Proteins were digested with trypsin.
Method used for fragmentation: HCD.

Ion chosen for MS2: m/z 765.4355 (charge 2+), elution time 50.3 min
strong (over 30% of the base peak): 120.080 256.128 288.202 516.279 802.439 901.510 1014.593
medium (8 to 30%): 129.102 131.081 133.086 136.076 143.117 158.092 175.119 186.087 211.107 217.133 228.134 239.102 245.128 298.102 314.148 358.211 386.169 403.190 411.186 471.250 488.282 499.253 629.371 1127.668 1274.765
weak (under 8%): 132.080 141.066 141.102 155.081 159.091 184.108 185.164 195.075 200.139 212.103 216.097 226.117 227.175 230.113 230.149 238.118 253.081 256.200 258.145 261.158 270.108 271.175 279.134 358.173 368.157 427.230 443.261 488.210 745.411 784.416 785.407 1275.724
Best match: (+57.02)-TPFLLVGTQIDLR [favoured, 70%]
Measured neutral mass: 1528.856 Da
Explained peaks: 288.20 [y2]; 120.08 [imm F]; 802.44 [y7]; 901.51 [y8]; 256.13 [b2]; 1014.59 [y9]; 516.28 [b4]; 175.12 [y1]; 245.13 [internal PF]; 358.21 [internal PFL]; 228.13 [a2]; 217.13 [internal PF-CO]; 131.08 [a1]; 403.19 [b3]; 629.37 [b5]; 488.28 [a4]; 158.09 [y1-NH3]; 238.12 [b2-H2O]; 212.10 [internal TQ-H2O]; 258.15 [internal VGT]; 745.41 [y6]; 230.11 [internal TQ]; 227.18 [internal LL]; 271.18 [y2-NH3]; 785.41 [y7-NH3]; 784.42 [y7-H2O]; 261.16 [internal FL]